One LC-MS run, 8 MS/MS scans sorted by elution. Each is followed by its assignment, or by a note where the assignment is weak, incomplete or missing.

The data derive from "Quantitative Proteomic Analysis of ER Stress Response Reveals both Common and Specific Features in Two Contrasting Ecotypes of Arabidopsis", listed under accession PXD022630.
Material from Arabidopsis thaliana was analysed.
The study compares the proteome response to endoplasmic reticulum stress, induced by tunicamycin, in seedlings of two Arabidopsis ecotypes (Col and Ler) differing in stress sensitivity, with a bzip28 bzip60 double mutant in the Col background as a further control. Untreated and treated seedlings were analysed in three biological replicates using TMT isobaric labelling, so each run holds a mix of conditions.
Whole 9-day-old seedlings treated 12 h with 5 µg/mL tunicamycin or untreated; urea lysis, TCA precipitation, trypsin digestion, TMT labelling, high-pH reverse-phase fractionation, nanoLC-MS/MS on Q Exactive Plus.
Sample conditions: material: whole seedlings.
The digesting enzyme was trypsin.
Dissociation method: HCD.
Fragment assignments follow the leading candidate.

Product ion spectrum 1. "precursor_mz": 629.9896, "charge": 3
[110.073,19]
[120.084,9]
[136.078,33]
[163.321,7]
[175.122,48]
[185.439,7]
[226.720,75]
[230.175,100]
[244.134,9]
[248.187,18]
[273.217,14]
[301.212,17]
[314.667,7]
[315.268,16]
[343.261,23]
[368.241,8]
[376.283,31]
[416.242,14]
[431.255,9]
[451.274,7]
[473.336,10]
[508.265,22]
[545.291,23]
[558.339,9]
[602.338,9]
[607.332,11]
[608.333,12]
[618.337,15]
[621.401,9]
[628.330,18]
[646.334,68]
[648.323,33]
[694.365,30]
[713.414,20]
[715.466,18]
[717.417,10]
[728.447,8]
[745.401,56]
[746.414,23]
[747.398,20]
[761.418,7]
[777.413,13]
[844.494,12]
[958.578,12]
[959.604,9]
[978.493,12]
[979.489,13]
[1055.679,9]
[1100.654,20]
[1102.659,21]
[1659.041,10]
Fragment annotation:
  175.122 y1
  508.265 y4
  607.332 y5
  694.365 y6
  301.212 b1
  416.242 b2
  545.291 b3
  646.334 b4
  745.401 b5
  844.494 b6
  777.413 y7-CH4SO
  978.493 y9-CH4SO
  628.330 b4-H2O
  273.217 a1
  618.337 a4
  717.417 a5
  120.084 immonium F
  230.175 whole tag
  608.333 y5 iso1
  746.414 b5 iso1
  979.489 y9-CH4SO iso1
Sequence: (tmt)-ADETVVSNM(ox)SVAFDR at M+2
Confidence in the match: 0.98
Chemical formula: C76[13C]4H129N20[15N]O29S
Intensity explained: 52%
Neutral mass: 1886.947 Da (M+2 peak)
Order not shown by the fragments: S7-M9, A12-D14

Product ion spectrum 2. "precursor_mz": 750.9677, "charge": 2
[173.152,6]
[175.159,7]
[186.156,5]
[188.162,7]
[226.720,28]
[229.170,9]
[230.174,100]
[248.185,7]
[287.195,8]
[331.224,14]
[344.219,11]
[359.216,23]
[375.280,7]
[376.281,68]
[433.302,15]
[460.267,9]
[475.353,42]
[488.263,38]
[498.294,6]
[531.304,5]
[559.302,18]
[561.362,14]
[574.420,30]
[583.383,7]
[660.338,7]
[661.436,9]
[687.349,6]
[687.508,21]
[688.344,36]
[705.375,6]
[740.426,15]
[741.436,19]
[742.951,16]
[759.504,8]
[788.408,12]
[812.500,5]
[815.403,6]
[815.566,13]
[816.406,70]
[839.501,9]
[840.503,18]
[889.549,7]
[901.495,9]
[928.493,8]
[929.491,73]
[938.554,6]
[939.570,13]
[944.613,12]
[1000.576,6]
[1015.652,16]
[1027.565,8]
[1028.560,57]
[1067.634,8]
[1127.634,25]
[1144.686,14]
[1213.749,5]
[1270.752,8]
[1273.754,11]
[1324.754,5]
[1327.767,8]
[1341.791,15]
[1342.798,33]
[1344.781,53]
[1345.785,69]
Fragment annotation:
  376.281 y1
  433.302 y2
  561.362 y3
  759.504 y5
  287.195 b1
  344.219 b2
  498.294 b4
  740.426 b6
  839.501 b7
  938.554 b8
  230.174 whole tag
  741.436 b6 iso1
  840.503 b7 iso1
  939.570 b8 iso1
Sequence: (tmt)-GGPGLEVVQGK(tmt) at M+2
Confidence in the match: 0.90
Chemical formula: C61[13C]8H117N15[15N]2O19
Intensity explained: 25%
Neutral mass: 1499.921 Da (M+2 peak)
Order not shown by the fragments: P3-G4, L5-E6

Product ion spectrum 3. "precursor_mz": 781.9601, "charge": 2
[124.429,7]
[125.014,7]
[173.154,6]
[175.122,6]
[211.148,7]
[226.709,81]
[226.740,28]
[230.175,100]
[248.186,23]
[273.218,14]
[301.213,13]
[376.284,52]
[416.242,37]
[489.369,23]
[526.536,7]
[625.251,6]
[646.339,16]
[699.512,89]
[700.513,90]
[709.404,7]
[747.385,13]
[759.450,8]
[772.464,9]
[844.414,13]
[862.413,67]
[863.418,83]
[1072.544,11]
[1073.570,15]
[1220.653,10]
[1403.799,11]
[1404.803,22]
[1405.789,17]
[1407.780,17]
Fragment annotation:
  376.284 y1
  489.369 y2
  699.512 y4
  301.213 b1
  416.242 b2
  646.339 b4
  747.385 b5
  862.413 b6
  1072.544 b8
  844.414 b6-H2O
  273.218 a1
  230.175 whole tag
  700.513 y4 iso1
  863.418 b6 iso1
Sequence: (tmt)-ADTETDPILK(tmt) at M+2
Confidence in the match: 0.99
Chemical formula: C63[13C]8H119N13[15N]2O23
Intensity explained: 68%
Neutral mass: 1561.906 Da (M+2 peak)
Order not shown by the fragments: T3-E4, P7-I8

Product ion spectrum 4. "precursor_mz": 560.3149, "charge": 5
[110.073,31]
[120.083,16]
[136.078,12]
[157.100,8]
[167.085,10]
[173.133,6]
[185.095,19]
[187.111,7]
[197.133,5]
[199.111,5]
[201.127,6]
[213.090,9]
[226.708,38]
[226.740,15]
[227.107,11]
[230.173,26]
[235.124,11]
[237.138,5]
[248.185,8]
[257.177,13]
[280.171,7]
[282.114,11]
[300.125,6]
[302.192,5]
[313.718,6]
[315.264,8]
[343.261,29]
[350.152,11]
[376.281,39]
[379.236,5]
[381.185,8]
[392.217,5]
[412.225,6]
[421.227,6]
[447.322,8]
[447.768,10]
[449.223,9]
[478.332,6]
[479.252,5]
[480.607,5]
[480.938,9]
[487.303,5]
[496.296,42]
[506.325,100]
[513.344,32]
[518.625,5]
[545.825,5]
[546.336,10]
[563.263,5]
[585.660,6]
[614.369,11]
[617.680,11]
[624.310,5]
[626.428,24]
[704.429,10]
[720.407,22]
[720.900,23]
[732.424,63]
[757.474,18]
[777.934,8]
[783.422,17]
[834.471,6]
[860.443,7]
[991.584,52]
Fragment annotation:
  376.281 y1
  513.344 y2
  257.177 y2^2
  626.428 y3
  313.718 y3^2
  757.474 y4
  379.236 y4^2
  447.768 y5^2
  991.584 y6
  496.296 y6^2
  545.825 y7^2
  614.369 y8^2
  720.407 y10^2
  480.607 y10^3
  518.625 y11^3
  617.680 y14^3
  343.261 b1
  506.325 b2
  732.424 b4
  315.264 a1
  478.332 a2
  704.429 a4
  157.100 int PS-CO
  167.085 int PS-H2O
  173.133 int SL-CO
  185.095 int PS
  197.133 int VP
  199.111 int PE-CO
  201.127 int SL
  213.090 int DP
  227.107 int PE
  235.124 int PH
  237.138 int HV
  282.114 int DPS-H2O
  300.125 int DPS
  350.152 int PDH
  412.225 int PSLN
  449.223 int PDHV
  479.252 int PHML
  624.310 int PSLNPD
  110.073 immonium H
  136.078 immonium Y
  230.173 whole tag
  480.938 y10^3 iso1
  546.336 y7^2 iso1
  720.900 y10^2 iso1
Sequence: (tmt)-LYPEVDPSLNPDHVPHMLHK(tmt) at M+1
Confidence in the match: 0.75
Not ruled out: (tmt)-LYPEVDPSLN(deam)PDHVPHMLHK(tmt) (0.10)
The 1 Da shift has two readings: isotope or deamidation.
Neutral mass: 2796.538 Da (M+1 peak)

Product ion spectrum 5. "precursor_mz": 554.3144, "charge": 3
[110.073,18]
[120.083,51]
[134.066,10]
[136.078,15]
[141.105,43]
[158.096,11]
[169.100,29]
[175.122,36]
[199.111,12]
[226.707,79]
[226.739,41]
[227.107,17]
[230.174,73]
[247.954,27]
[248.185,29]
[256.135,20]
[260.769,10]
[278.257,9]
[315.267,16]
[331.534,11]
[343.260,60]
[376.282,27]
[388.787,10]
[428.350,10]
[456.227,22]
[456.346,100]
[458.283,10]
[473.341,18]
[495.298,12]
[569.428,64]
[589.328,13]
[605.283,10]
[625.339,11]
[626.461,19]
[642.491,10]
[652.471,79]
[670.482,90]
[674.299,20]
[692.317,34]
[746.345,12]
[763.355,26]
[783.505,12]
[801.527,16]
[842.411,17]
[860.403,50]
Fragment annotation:
  175.122 y1
  605.283 y5
  692.317 y6
  763.355 y7
  860.403 y8
  343.260 b1
  456.346 b2
  569.428 b3
  670.482 b4
  801.527 b5
  158.096 y1-NH3
  456.227 y4-H2O
  674.299 y6-H2O
  652.471 b4-H2O
  315.267 a1
  428.350 a2
  642.491 a4
  141.105 int PA-CO
  169.100 int PA
  256.135 int PAS
  230.174 whole tag
Sequence: (tmt)-LIITMPASMST(-h2o)ER
Confidence in the match: 0.45
Not ruled out: (tmt)-LIITMPASMS(-h2o)TER (0.25); (tmt)-LIITMPASMSTE(-h2o)R (0.15)
The peaks do not settle the modification site.
Neutral mass: 1659.921 Da

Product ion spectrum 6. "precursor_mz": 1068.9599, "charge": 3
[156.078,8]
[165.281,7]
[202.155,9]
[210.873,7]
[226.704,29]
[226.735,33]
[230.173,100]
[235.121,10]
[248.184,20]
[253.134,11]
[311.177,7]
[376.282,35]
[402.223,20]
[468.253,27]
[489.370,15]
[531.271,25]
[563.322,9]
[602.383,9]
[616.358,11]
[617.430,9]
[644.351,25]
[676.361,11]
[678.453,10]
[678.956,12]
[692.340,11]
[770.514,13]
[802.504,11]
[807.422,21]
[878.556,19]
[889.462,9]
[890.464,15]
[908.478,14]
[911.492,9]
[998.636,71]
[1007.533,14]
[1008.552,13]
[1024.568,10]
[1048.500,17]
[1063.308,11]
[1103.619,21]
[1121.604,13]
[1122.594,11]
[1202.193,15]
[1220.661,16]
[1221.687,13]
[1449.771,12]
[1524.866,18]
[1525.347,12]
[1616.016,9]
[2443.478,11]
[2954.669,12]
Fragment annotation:
  376.282 y1
  489.370 y2
  617.430 y3
  802.504 y5
  998.636 y7
  678.453 y8^2
  770.514 y10^2
  878.556 y12^2
  402.223 b2
  531.271 b3
  644.351 b4
  807.422 b5
  908.478 b6
  1007.533 b7
  1121.604 b8
  1220.661 b9
  1103.619 b16^2
  890.464 b6-H2O
  1221.687 b19-NH3^2
  616.358 a4
  230.173 whole tag
  678.956 y8^2 iso1
  1008.552 b7 iso1
  1122.594 b8 iso1
Sequence: (tmt)-GDEIYTVNVIDSEALK(tmt)PVGQQLK(tmt) at M+1
Confidence in the match: 0.98
Chemical formula: C135[13C]12H242N31[15N]3O44
Intensity explained: 60%
Neutral mass: 3203.858 Da (M+1 peak)
Order not shown by the fragments: G1-D2, I10-D11, S12-E13, A14-L15, P17-V18, G19-Q20

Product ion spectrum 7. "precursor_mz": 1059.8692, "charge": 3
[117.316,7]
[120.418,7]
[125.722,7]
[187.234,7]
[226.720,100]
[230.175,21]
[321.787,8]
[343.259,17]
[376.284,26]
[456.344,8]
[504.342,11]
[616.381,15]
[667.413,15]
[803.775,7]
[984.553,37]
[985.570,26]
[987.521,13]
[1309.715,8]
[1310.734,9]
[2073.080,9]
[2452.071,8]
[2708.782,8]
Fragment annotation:
  376.284 y1
  504.342 y2
  667.413 y3
  984.553 y6
  1309.715 y9
  343.259 b1
  456.344 b2
  616.381 b3
  987.521 b7
  230.175 whole tag
  985.570 y6 iso1
  1310.734 y9 iso1
Sequence: (tmt)-IIC(cam)PGC(cam)GIFM(ox)QDNDPDLPGYYQK(tmt) at M+2
Confidence in the match: 0.85
Chemical formula: C135[13C]8H217N31[15N]2O42S3
Intensity explained: 55%
Neutral mass: 3176.586 Da (M+2 peak)
Order not shown by the fragments: P4-G7, I8-D14, P15-L17, P18-Y20

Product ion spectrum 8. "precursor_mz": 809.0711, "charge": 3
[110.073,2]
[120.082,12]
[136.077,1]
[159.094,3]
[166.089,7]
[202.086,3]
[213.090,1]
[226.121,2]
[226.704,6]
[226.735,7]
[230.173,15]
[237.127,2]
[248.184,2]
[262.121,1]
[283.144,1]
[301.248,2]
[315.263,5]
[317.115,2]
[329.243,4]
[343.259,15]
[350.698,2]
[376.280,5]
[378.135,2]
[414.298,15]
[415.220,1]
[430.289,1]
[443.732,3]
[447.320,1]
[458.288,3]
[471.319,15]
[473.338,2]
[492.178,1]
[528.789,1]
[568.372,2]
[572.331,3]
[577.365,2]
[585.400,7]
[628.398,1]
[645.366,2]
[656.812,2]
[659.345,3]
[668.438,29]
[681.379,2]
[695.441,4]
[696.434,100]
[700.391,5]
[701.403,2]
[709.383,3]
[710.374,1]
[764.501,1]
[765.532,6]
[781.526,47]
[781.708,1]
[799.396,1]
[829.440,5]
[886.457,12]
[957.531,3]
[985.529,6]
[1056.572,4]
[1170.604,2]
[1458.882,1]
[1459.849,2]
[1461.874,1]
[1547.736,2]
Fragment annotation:
  166.089 y1
  237.127 y2
  329.243 b1
  458.288 b2
  572.331 b3
  700.391 b4
  829.440 b5
  886.457 b6
  985.529 b7
  1056.572 b8
  1170.604 b9
  1547.736 b12
  301.248 a1
  430.289 a2
  957.531 a7
  120.082 immonium F
  230.173 whole tag
  701.403 b4 iso1
Sequence: (tmt)-VENQEGVANFDDILVNSDAF
Confidence in the match: 0.99
Chemical formula: C103[13C]4H162N25[15N]O38
Intensity explained: 21%
From protein: Pyruvate kinase (AXX17_At5g55530, A0A178UH02)
Residues: 229-248
Neutral mass: 2424.191 Da
Order not shown by the fragments: F10-D12, I13-D18